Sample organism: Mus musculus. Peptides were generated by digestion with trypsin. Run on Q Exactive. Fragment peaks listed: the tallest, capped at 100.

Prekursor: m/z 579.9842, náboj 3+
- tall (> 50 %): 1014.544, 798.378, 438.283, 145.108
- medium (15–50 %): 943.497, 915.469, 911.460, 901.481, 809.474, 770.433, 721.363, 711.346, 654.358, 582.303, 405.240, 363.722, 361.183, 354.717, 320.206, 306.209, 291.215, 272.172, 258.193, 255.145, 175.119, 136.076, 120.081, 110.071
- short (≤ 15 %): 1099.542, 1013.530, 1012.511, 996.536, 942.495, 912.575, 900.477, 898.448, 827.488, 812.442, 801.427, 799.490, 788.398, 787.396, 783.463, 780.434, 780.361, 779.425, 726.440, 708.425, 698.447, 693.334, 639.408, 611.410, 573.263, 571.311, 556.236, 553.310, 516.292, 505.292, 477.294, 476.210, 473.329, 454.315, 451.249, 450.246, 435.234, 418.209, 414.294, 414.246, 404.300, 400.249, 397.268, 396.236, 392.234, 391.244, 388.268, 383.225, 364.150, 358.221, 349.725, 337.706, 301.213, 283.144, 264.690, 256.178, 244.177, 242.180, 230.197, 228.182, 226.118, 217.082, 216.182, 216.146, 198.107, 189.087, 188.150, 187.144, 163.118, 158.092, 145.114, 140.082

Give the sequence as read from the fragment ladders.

The precursor's neutral mass is 1736.931 Da, given m/z 579.9842 and charge 3+.

y-ion series, C-terminus onward, starting at 19.018 (water plus a proton):
y1 175.119: +156.101 = R
y2 272.172: +97.053 = P
y3 435.234: +163.062 = Y
y4 582.303: +147.069 = F
y5 711.346: +129.043 = E
y6 798.378: +87.032 = S
y7 911.460: +113.082 = L/I
y8 1012.511: +101.051 = T
y9 1099.542: +87.031 = S
Final y -> MH+: 638.40 = unidentified residues

b ladder (N-terminus first), start = proton (1.007):
b1 301.213: +300.206 = R with the terminal +144.10
b2 414.294: +113.081 = L/I
b4 639.408: +225.114 = a gap that could be P + Q
b5 726.440: +87.032 = S
b6 827.488: +101.048 = T

So far the sequence reads [iTRAQ4plex]-RL(225.114 Da)STLSEFYPR, with masses in place of the unread parts. I and L are not distinguished.

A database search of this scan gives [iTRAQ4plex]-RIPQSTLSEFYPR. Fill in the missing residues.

225.114 Da is PQ, whose residues add up to 225.111.
Whole peptide: calculated 1736.933 Da, measured 1736.931.

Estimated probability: 0.99
Fragment annotation: 175.12 (y1) | 272.17 (y2) | 435.23 (y3) | 582.30 (y4) | 711.35 (y5) | 798.38 (y6) | 911.46 (y7) | 1012.51 (y8) | 1099.54 (y9) | 301.21 (b1) | 414.29 (b2) | 256.18 (b3++) | 639.41 (b4) | 320.21 (b4++) | 726.44 (b5) | 363.72 (b5++) | 827.49 (b6) | 414.25 (b6++) | 158.09 (y1-NH3) | 255.15 (y2-NH3) | 418.21 (y3-NH3) | 283.14 (y4-NH3++) | 693.33 (y5-H2O) | 780.36 (y6-H2O) | 397.27 (b2-NH3) | 708.43 (b5-H2O) | 354.72 (b5-H2O++) | 809.47 (b6-H2O) | 405.24 (b6-H2O++) | 611.41 (a4) | 698.45 (a5) | 799.49 (a6) | 364.15 (int. SEF) | 120.08 (imm(F)) | 136.08 (imm(Y)) | 145.11 (whole tag)